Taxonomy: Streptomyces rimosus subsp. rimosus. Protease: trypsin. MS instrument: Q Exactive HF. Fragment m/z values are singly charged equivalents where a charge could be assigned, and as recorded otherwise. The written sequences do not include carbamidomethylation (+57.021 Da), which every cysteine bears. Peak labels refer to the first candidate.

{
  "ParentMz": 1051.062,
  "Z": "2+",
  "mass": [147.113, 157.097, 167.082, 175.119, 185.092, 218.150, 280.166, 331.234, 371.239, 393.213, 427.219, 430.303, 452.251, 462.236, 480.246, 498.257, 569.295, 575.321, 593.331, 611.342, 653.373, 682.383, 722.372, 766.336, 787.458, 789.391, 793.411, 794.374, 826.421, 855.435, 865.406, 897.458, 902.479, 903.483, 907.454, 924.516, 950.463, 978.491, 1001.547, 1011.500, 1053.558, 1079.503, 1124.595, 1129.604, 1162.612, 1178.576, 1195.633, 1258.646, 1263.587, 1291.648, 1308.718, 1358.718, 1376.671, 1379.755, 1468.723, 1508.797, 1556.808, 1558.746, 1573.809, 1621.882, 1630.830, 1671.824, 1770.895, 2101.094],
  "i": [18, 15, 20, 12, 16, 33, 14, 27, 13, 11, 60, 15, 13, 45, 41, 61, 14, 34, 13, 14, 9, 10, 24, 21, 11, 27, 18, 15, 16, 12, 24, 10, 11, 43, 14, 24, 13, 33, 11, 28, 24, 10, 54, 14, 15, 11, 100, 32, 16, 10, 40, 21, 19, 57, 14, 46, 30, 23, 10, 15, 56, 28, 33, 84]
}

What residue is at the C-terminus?
K = lysine.

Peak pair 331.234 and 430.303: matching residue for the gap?
The gap is 99.069, which matches valine (V), residue mass 99.068.

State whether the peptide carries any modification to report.
Yep: cyclisation to pyroglutamate on the N-terminus.

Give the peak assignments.
147.113 is y1+ | 218.150 is y2+ | 331.234 is y3+ | 430.303 is y4+ | 787.458 is y7+ | 924.516 is y8+ | 1053.558 is y9+ | 1124.595 is y10+ | 1195.633 is y11+ | 1308.718 is y12+ | 1379.755 is y13+ | 1508.797 is y14+ | 1621.882 is y15+ | 903.483 is y17++ | 393.213 is b4+ | 480.246 is b5+ | 593.331 is b6+ | 722.372 is b7+ | 793.411 is b8+ | 1558.746 is b15+ | 1671.824 is b16+ | 1770.895 is b17+ | 462.236 is b5-H2O+ | 575.321 is b6-H2O+ | 452.251 is a5+ | 157.097 is internal PS-CO | 167.082 is internal PS-H2O | 185.092 is internal PS | 427.219 is internal PSLE | 498.257 is internal PSLEA | 611.342 is internal PSLEAI

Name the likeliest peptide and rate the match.
[Gln->pyro-Glu]-QIAPSLEAIAAEHDEIVIAK (confidence 99%)

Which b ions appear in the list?
b4, b5, b6, b7, b8, b15, b16 and b17.